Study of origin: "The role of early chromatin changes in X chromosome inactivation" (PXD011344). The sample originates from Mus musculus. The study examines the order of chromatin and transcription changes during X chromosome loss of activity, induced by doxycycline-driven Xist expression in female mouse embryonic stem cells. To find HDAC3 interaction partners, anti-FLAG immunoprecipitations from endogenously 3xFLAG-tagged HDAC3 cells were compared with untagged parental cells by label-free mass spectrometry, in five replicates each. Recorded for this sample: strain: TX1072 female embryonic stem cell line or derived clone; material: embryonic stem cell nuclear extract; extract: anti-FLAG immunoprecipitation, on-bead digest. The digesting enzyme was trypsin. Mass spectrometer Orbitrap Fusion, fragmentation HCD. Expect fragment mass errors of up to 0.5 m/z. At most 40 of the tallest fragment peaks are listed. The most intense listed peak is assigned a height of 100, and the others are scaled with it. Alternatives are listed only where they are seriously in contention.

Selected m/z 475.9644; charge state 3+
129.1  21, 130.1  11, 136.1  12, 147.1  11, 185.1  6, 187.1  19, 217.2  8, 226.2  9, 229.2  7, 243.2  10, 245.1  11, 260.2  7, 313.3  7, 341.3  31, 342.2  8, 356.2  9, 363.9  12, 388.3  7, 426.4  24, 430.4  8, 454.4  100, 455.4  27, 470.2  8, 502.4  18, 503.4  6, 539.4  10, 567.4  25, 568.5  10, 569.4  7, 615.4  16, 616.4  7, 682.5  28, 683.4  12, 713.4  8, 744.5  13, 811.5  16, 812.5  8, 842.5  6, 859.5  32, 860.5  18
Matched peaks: 129.1 (a1 or y1-H2O); 147.1 (y1); 260.2 (y2); 313.3 (a3); 341.3 (b3); 363.9 (y6-H2O++); 388.3 (y3); 426.4 (a4); 430.4 (y7++); 454.4 (b4); 455.4 (b4 M+1); 470.2 (precursor-H2O+++); 502.4 (y4); 503.4 (y4 M+1); 539.4 (a5); 567.4 (b5); 568.5 (b5 M+1); 615.4 (y5); 616.4 (y5 M+1); 682.5 (b6); 683.4 (b6 M+1); 744.5 (y6); 811.5 (b7); 812.5 (b7 M+1); 842.5 (y7-NH3); 859.5 (y7); 860.5 (y7 M+1)
Candidate peptides:
* RALLIDELNKLK [99%]
Modifications: none | Formula: C64H116N18O18 | Calculated mass: 1424.8715 Da | Bonds covered: 9 of 11 | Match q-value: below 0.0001 | Protein match: Anillin (Anln, Q8K298) | Order not fixed by the main ion series: R1-L3